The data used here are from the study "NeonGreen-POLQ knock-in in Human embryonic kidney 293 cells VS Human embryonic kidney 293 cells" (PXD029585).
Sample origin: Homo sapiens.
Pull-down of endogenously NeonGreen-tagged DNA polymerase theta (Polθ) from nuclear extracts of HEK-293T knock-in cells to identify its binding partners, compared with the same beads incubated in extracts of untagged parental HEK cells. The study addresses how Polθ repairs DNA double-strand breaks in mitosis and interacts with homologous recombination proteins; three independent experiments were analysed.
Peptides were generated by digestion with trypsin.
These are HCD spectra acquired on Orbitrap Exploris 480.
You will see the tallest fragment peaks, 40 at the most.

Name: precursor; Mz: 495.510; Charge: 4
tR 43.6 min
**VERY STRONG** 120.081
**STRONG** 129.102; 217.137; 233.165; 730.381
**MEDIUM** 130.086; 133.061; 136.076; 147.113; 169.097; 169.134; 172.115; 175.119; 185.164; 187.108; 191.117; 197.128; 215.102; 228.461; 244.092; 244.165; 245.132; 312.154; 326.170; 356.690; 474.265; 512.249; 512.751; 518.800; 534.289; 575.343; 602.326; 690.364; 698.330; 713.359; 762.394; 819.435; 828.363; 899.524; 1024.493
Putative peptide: VDQLGSDDIHNALKQTPK
Assignment confidence: high, 90%
Chemical formula: C84H139N25O30; Intensity explained: 24%; Cleavages seen: 8 of 17; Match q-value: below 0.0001; Residues whose order the peaks leave open: V1-D2, Q3-L4, G5-S6, N11-T16
Ions assigned: y(1)-H2O (129.102), y(2) (244.165), y(1) (147.113), y(14)++ (762.394), a(2) (187.108), b(2) (215.102), y(1)-NH3 (130.086), y(9)++ (518.800), y(8) (899.524), y(12)++ (690.364), y(10)++ (575.343)